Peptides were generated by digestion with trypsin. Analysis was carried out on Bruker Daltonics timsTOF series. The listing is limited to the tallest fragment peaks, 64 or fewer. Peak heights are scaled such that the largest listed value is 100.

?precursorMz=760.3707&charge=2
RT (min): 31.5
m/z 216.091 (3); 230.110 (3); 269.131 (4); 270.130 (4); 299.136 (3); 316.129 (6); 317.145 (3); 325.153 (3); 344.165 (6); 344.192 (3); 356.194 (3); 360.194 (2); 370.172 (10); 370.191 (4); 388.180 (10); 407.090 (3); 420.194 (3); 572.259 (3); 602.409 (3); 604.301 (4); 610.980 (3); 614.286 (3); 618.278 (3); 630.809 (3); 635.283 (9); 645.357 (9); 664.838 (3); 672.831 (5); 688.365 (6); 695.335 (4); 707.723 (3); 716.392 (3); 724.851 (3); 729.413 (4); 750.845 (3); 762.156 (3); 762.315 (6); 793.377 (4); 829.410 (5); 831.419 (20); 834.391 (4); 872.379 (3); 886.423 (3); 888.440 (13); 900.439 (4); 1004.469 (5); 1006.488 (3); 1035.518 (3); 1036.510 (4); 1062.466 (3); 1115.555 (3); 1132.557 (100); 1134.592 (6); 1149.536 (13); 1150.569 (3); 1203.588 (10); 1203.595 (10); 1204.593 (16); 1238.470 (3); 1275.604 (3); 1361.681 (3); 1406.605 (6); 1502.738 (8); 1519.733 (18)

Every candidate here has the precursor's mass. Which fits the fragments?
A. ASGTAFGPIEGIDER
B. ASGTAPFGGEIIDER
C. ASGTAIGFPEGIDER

Candidate B, ASGTAPFGGEIIDER. Number of matched b and y ions: 7 for A, 10 for B and 6 for C.

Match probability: 0.99
Peak annotations:
645.36 y5
831.42 y7 +GE
888.44 y8 +G
1035.52 y9 +F
1132.56 y10 +P
1203.60 y11 +A
1361.68 y13 +GT
724.85 y14^2 +S
317.15 b4
388.18 b5 +A
1115.56 y10-NH3
672.83 y13-NH3^2
299.14 b4-H2O
370.17 b5-H2O
614.29 b7-H2O
1519.73 parent